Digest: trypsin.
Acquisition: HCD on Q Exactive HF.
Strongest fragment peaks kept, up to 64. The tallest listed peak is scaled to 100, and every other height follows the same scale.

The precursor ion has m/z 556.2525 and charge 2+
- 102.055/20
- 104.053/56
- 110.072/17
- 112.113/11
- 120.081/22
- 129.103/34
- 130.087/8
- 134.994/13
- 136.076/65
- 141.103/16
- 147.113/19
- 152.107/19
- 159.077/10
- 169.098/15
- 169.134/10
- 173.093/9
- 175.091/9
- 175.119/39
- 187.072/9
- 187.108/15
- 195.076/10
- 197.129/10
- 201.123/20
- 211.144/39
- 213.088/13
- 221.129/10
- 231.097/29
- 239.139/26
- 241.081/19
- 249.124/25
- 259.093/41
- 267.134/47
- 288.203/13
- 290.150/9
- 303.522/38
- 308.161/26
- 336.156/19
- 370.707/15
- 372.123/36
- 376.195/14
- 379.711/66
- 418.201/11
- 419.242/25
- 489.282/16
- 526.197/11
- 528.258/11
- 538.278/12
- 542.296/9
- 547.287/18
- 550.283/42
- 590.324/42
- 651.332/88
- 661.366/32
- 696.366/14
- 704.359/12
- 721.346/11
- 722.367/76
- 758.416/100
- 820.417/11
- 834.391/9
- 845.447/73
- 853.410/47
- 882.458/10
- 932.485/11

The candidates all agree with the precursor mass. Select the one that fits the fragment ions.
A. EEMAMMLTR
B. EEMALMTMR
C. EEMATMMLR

Candidate C, EEMATMMLR. Matched b and y ions stand at 5 for A, 5 for B and 8 for C.

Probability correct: 0.99
Assigned peaks:
y5	651.332
y6	722.367
M immonium	104.053
y7	853.410
y4-NH3++	267.134
y4	550.283
b2	259.093
y1	175.119
b3-H2O	372.123
a2	231.097
y3	419.242
a1	102.055
b2-H2O	241.081
y2	288.203
y6-H2O	704.359
y7-H2O++	418.201